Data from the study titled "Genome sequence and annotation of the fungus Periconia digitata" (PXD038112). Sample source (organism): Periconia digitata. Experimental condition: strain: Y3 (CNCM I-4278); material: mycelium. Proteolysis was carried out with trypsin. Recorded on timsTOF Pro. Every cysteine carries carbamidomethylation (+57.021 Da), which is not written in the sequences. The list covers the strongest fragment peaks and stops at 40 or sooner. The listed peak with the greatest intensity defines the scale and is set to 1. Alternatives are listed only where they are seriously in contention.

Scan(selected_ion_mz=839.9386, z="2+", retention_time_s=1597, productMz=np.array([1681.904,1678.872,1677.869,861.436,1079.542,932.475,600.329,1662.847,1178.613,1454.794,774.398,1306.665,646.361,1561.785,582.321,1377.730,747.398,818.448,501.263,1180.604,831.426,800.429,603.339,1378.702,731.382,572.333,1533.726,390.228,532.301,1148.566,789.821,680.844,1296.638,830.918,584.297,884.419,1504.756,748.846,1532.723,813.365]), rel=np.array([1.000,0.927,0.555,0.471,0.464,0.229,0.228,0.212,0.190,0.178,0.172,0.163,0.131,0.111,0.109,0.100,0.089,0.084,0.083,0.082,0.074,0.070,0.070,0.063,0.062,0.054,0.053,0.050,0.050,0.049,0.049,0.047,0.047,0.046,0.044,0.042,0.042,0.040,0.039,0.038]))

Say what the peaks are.
| m/z | ion |
|---|---|
| 532.301 | y5 |
| 774.398 | y7 +QN |
| 861.436 | y8 +S |
| 932.475 | y9 +A |
| 1079.542 | y10 +F |
| 1178.613 | y11 +V |
| 1306.665 | y12 +Q |
| 501.263 | b5 |
| 600.329 | b6 +V |
| 747.398 | b7 +F |
| 818.448 | b8 +A |
| 680.844 | y13-17(2+) |
| 582.321 | b6-18 |
| 800.429 | b8-18 |
| 572.333 | a6 |
| 830.918 | parent-18(2+) |
| 831.426 | parent-17(2+) |
| 1678.872 | parent |

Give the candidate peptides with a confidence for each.
STIAQVFASQNGTQVK
Confidence in the match: 0.99